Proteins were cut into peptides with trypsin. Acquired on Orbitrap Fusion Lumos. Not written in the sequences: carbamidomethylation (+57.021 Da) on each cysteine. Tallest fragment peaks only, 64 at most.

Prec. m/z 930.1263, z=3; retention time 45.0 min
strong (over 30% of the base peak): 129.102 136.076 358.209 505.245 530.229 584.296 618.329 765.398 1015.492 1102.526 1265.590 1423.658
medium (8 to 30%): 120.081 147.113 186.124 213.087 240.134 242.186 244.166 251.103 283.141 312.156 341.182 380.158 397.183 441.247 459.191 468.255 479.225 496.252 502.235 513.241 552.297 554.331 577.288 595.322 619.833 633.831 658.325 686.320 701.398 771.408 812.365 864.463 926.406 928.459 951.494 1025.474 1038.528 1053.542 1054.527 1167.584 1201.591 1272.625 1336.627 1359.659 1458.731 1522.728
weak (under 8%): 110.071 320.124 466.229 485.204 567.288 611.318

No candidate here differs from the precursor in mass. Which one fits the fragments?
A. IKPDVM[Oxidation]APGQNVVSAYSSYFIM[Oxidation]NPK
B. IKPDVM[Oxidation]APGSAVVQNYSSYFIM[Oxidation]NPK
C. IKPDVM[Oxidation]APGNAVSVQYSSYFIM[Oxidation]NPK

Chosen: A (IKPDVM[Oxidation]APGQNVVSAYSSYFIM[Oxidation]NPK).

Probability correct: 99%
Ions assigned: 120.081 (imm F), 129.102 (y1-H2O), 136.076 (imm Y), 147.113 (y1), 213.087 (internal PD), 242.186 (b2), 244.166 (y2), 251.103 (internal YS), 283.141 (internal PGQ), 312.156 (internal PDV), 341.182 (y3-NH3), 358.209 (y3), 397.183 (internal PGQN), 441.247 (y4-CH4SO), 459.191 (internal PDVM[Oxidation]), 485.204 (internal SSYF), 496.252 (internal PGQNV), 505.245 (y4), 530.229 (internal PDVM[Oxidation]A), 554.331 (y5-CH4SO), 584.296 (b11²⁺), 595.322 (internal PGQNVV), 618.329 (y5), 633.831 (b12²⁺), 701.398 (y6-CH4SO), 765.398 (y6), 771.408 (b7), 864.463 (y7-CH4SO), 928.459 (y7), 951.494 (y8-CH4SO), 1015.492 (y8), 1038.528 (y9-CH4SO), 1053.542 (b10), 1102.526 (y9), 1167.584 (b11), 1201.591 (y10-CH4SO), 1265.590 (y10), 1272.625 (y11-CH4SO), 1336.627 (y11), 1359.659 (y12-CH4SO), 1423.658 (y12), 1458.731 (y13-CH4SO), 1522.728 (y13)